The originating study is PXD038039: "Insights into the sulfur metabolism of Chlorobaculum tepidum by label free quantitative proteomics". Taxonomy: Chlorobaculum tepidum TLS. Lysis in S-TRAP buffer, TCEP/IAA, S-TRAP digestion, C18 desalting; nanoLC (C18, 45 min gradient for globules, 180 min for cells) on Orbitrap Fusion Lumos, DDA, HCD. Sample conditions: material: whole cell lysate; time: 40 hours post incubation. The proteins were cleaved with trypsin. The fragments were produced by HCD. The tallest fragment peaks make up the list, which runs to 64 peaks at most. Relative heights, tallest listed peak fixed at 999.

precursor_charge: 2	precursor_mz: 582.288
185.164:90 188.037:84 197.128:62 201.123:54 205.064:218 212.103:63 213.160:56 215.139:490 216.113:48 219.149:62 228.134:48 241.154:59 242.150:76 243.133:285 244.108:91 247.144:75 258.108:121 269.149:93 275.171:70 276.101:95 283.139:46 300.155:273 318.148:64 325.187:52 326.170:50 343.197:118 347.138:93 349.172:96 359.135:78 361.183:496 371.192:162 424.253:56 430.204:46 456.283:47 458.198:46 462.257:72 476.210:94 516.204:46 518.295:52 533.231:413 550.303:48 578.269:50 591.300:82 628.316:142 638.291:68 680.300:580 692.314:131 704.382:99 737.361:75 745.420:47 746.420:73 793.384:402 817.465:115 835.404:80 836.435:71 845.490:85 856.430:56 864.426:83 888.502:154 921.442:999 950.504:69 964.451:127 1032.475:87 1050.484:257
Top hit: IEGALFGN(deam)GER (confident, 99%)
Mods: deamidation on N8
Formula: C50H78N14O18
Calculated monoisotopic mass: 1162.5619 Da
Explained intensity: 58%
Protein: 2-isopropylmalate synthase (leuA-2, Q8KAP9)
Protein positions: 267-277
Taxon: Chlorobaculum tepidum
Residues the ladder does not order: G9-R11
Explained peaks: 215.139 = a2, 242.150 = int. GAL, 243.133 = b2, 258.108 = int. EGA, 300.155 = b3, 343.197 = a4, 361.183 = y3, 371.192 = b4, 458.198 = y4-H2O, 476.210 = y4, 516.204 = y5-NH3, 533.231 = y5, 680.300 = y6, 793.384 = y7, 864.426 = y8, 921.442 = y9, 1032.475 = y10-H2O, 1050.484 = y10